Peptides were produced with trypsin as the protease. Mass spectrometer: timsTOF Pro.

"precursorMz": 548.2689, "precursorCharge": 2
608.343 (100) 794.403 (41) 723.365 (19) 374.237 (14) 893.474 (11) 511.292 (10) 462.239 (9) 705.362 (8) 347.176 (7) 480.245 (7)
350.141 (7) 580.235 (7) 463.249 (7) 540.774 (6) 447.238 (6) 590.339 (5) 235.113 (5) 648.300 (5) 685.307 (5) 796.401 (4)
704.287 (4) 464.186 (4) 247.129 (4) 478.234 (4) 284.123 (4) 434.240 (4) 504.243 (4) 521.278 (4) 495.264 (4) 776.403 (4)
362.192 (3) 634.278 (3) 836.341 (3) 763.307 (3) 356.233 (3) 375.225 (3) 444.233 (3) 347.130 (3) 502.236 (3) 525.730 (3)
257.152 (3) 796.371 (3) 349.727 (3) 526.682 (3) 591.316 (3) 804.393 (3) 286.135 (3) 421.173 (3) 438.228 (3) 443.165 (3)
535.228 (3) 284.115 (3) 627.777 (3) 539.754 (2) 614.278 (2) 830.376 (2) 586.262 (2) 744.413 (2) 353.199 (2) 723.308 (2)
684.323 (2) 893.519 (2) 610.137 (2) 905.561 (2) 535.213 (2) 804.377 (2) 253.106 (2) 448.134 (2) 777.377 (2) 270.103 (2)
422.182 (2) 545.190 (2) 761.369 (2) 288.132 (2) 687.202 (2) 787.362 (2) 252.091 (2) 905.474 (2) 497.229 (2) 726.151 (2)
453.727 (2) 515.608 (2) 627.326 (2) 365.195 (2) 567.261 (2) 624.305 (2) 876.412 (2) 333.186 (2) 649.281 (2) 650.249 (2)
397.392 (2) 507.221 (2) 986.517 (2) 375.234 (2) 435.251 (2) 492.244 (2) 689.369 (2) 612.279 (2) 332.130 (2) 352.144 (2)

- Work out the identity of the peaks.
  374.237 y(3) +NLK | 511.292 y(4) +H | 608.343 y(5) +P | 723.365 y(6) +D | 362.192 y(6)(2+) | 794.403 y(7) +A | 893.474 y(8) +V | 447.238 y(8)(2+) | 836.341 b(8) | 591.316 y(5)-NH3 | 705.362 y(6)-H2O | 776.403 y(7)-H2O | 777.377 y(7)-NH3 | 438.228 y(8)-H2O(2+) | 284.123 b(3)-H2O | 704.287 b(7)-H2O | 539.754 p-NH3(2+) | 286.135 internal VAD | 350.141 internal DPH | 462.239 internal PHNL

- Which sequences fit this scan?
  DSVADPHNLK
Conf.: very high, 99%

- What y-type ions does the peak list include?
  y3, y4, y5, y6, y7 and y8.

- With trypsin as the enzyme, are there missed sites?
  No missed sites.